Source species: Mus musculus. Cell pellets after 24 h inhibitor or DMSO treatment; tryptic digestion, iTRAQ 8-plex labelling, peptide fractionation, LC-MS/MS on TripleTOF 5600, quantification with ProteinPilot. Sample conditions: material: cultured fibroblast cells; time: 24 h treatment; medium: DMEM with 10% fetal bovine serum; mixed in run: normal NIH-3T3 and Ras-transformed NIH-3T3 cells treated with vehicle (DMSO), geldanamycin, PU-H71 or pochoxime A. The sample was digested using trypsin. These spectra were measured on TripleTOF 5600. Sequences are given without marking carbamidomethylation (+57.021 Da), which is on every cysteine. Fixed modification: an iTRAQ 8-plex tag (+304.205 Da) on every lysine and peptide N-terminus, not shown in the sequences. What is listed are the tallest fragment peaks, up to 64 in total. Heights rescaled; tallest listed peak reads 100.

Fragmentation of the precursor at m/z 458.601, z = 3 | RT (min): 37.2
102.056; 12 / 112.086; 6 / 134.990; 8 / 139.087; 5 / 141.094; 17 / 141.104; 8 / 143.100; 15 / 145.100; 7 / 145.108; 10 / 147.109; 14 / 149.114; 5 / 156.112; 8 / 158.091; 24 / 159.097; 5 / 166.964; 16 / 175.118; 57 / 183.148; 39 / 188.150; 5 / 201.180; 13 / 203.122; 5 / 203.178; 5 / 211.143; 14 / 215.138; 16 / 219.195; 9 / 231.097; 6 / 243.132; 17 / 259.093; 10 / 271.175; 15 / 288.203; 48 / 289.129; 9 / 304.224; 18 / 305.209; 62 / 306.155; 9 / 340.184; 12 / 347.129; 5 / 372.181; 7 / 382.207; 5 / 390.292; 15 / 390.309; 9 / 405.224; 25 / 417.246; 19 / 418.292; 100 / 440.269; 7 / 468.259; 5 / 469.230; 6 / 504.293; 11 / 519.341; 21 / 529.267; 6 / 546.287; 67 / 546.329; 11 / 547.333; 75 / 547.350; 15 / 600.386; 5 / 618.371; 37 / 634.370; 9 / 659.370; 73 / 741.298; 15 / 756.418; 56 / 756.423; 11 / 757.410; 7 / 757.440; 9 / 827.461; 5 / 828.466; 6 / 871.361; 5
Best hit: LEAPLEELR
Est. probability: 0.99
Mods: only the fixed ones
Calculated monoisotopic mass: 1372.7869 Da
Bonds covered: 8 of 8
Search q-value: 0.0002
Protein's organism: Mus musculus
Order taken from the database: none
Peaks accounted for:
102.056; 12 = imm. E / 112.086; 6 = imm. R-NH3 / 134.990; 8 = ? / 139.087; 5 = ? / 141.094; 17 = ? / 141.104; 8 = ? / 143.100; 15 = ? / 145.100; 7 = ? / 145.108; 10 = ? / 147.109; 14 = ? / 149.114; 5 = ? / 156.112; 8 = ? / 158.091; 24 = y1-NH3 / 159.097; 5 = ? / 166.964; 16 = ? / 175.118; 57 = y1 / 183.148; 39 = internal-PL-CO / 188.150; 5 = ? / 201.180; 13 = ? / 203.122; 5 = ? / 203.178; 5 = ? / 211.143; 14 = internal-PL / 215.138; 16 = internal-LE-CO / 219.195; 9 = ? / 231.097; 6 = internal-EE-CO / 243.132; 17 = internal-LE / 259.093; 10 = internal-EE / 271.175; 15 = y2-NH3 / 288.203; 48 = y2 / 289.129; 9 = ? / 304.224; 18 = ? / 305.209; 62 = ? / 306.155; 9 = ? / 340.184; 12 = internal-PLE / 347.129; 5 = ? / 372.181; 7 = ? / 382.207; 5 = ? / 390.292; 15 = ? / 390.309; 9 = ? / 405.224; 25 = y7-H2O++ / 417.246; 19 = y3 / 418.292; 100 = b1 / 440.269; 7 = ? / 468.259; 5 = ? / 469.230; 6 = internal-PLEE / 504.293; 11 = ? / 519.341; 21 = a2 / 529.267; 6 = y4-NH3 / 546.287; 67 = y4 / 546.329; 11 = ? / 547.333; 75 = b2 / 547.350; 15 = ? / 600.386; 5 = ? / 618.371; 37 = b3 / 634.370; 9 = ? / 659.370; 73 = y5 / 741.298; 15 = ? / 756.418; 56 = ? / 756.423; 11 = y6 / 757.410; 7 = ? / 757.440; 9 = ? / 827.461; 5 = y7 / 828.466; 6 = ? / 871.361; 5 = ?